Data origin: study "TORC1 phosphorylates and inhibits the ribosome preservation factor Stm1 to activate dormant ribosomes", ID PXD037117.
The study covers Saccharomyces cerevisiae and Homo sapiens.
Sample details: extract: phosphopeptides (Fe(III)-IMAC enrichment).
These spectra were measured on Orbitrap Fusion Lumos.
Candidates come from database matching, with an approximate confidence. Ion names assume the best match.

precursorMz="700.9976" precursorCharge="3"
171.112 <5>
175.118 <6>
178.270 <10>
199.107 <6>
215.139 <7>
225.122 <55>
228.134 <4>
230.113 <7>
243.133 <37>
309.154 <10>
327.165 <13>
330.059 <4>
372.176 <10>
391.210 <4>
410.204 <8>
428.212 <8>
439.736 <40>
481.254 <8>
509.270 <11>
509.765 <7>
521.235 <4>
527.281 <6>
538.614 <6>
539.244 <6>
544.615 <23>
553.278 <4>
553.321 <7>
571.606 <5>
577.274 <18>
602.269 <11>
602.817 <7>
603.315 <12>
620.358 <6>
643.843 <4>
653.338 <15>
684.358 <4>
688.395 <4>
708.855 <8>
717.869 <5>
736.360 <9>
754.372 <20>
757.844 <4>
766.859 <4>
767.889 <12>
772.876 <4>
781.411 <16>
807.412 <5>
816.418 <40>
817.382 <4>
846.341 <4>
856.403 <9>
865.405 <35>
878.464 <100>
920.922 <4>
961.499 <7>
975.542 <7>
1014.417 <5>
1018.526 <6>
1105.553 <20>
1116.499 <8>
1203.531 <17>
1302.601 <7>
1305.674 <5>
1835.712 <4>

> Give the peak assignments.
| m/z | ion |
|---|---|
| 175.118 | y1 |
| 553.321 | y4 |
| 684.358 | y5 |
| 781.411 | y6 |
| 391.210 | y6^2+ |
| 878.464 | y7 |
| 439.736 | y7^2+ |
| 1116.499 | y9 |
| 1203.531 | y10 |
| 602.269 | y10^2+ |
| 1302.601 | y11 |
| 865.405 | y15^2+ |
| 577.274 | y15^3+ |
| 243.133 | b2 |
| 372.176 | b3 |
| 961.499 | y8-H3PO4 |
| 481.254 | y8-H3PO4^2+ |
| 521.235 | y8-H2O^2+ |
| 1018.526 | y9-H3PO4 |
| 509.765 | y9-H3PO4^2+ |
| 1105.553 | y10-H3PO4 |
| 553.278 | y10-H3PO4^2+ |
| 602.817 | y11-H3PO4^2+ |
| 1305.674 | y12-H3PO4 |
| 653.338 | y12-H3PO4^2+ |
| 757.844 | y13-NH3^2+ |
| 767.889 | y14-H3PO4^2+ |
| 816.418 | y15-H3PO4^2+ |
| 856.403 | y15-H2O^2+ |
| 920.922 | y16-H2O^2+ |
| 225.122 | b2-H2O |
| 215.139 | a2 |
| 171.112 | int(PT-CO) |
| 199.107 | int(PT) |
| 230.113 | int(TQ) |
| 309.154 | int(PTQ-H2O) |
| 327.165 | int(PTQ) |
| 428.212 | int(PTQT) |
| 527.281 | int(PTQTV) |

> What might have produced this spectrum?
(ac)-SLEPTQTVSGT(ph)PPMLHQR
Match confidence: near certain, 99%